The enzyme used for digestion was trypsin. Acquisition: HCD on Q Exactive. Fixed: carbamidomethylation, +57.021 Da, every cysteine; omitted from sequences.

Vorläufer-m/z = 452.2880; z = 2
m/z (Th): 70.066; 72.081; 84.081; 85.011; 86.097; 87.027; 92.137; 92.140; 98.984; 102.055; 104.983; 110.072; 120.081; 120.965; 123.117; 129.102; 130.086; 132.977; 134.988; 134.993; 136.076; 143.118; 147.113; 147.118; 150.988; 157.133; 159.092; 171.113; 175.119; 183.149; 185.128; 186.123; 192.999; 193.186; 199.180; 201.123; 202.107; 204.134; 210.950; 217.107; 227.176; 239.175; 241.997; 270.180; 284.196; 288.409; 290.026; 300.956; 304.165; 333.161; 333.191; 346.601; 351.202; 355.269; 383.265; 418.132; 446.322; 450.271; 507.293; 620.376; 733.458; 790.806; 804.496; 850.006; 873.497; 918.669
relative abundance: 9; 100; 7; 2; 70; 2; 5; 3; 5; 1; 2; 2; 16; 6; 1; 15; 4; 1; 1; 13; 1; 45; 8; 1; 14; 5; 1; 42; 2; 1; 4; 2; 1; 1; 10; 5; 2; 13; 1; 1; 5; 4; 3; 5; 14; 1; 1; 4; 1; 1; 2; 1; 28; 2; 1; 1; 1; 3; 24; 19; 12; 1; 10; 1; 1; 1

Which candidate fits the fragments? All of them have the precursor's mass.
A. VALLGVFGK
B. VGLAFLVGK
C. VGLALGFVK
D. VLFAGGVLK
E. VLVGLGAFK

VALLGVFGK, listed as A.

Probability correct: 99%
Assignments: 147.113 -> y1 | 204.134 -> y2 | 351.202 -> y3 | 450.271 -> y4 | 507.293 -> y5 | 620.376 -> y6 | 733.458 -> y7 | 804.496 -> y8 | 171.113 -> b2 | 284.196 -> b3 | 129.102 -> y1-H2O | 130.086 -> y1-NH3 | 186.123 -> y2-H2O | 333.191 -> y3-H2O | 143.118 -> a2 | 157.133 -> internal AL-CO | 185.128 -> internal AL | 199.180 -> internal LL-CO | 227.176 -> internal LL | 270.180 -> internal LGV | 304.165 -> internal GVF | 383.265 -> internal LLGV | 72.081 -> immonium V | 84.081 -> immonium K-NH3 | 86.097 -> immonium L/I | 120.081 -> immonium F